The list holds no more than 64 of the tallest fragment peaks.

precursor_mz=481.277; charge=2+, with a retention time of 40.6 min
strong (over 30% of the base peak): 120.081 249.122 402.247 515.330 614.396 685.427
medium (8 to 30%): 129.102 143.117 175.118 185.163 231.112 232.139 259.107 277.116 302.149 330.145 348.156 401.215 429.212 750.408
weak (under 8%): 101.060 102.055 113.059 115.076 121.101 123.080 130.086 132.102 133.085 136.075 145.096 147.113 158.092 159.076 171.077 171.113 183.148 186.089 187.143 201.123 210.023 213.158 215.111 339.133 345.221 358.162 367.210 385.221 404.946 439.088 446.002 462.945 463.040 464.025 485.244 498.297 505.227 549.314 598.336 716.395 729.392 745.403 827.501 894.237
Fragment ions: 175.118: y1 +R; 232.139: y2 +G; 345.221: y3 +L; 402.247: y4 +G; 515.330: y5 +I; 614.396: y6 +V; 685.427: y7 +A; 277.116: b2 +EF; 348.156: b3 +A; 158.092: y1-NH3; 215.111: y2-NH3; 385.221: y4-NH3; 498.297: y5-NH3; 259.107: b2-H2O; 330.145: b3-H2O; 429.212: b4-H2O; 102.055: a1; 249.122: a2; 143.117: int AV-CO; 171.113: int AV; 185.163: int VI-CO; 213.158: int VI; 120.081: immonium F
Peptide: EFAVIGLGR (prob. 99%)
Explained intensity: 74%
Cleavages seen: 7 of 8

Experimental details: Sample origin: Bacillus subtilis. Cell pellets lysed in urea/CTAB buffer, proteins embedded in photopolymerised polyacrylamide plugs, reduced, alkylated, in-gel trypsin digestion; nanoLC C18 (nanoACQUITY) coupled to Q Exactive Plus, positive mode, top-10 data-dependent HCD. Experimental condition: strain: NCIB3610. For digestion, trypsin was used.